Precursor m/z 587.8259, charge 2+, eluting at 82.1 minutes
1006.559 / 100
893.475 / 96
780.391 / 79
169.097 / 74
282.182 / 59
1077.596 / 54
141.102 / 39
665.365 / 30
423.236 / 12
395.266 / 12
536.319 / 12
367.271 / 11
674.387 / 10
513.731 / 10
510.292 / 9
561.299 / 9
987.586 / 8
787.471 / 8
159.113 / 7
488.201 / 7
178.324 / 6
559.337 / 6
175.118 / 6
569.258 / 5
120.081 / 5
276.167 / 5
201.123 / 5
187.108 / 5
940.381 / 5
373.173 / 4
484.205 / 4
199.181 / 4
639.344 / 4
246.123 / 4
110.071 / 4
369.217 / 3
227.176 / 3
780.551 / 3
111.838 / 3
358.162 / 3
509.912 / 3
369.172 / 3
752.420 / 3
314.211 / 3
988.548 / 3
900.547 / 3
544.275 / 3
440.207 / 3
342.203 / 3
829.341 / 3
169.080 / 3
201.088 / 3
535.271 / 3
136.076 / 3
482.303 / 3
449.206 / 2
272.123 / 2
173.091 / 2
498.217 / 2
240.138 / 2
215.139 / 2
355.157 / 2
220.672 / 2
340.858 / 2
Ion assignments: y8 (1006.559), y7 (893.475), y6 (780.391), b2 (169.097), b3 (282.182), y9 (1077.596), a2 (141.102), y5 (665.365), y3 (423.236), b4 (395.266), y4 (536.319), a4 (367.271), b5 (510.292), y1 (175.118), imm. F (120.081), y2 (276.167), internal LL-CO (199.181), internal LL (227.176), internal LDE (358.162), b7 (752.420), y8-H2O (988.548), internal LLD (342.203)
Candidate: PALLDEIFTR, secure
Calculated monoisotopic mass: 1173.6394 Da
Error: -1.8 ppm
Intensity explained: 78%
Backbone bonds with an ion: 9 of 9
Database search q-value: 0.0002
Precursor neutral mass: 1173.637 Da
Order not fixed by the main ion series: none

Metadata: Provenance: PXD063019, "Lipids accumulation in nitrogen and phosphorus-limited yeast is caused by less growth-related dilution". The study covers Yarrowia lipolytica and Rhodotorula toruloides. Conditions of this sample: strain: IFO0880; material: cells; method: label-free data-dependent acquisition, Orbitrap Fusion Lumos. Proteins were subjected to digestion with trypsin. Fragmentation | HCD.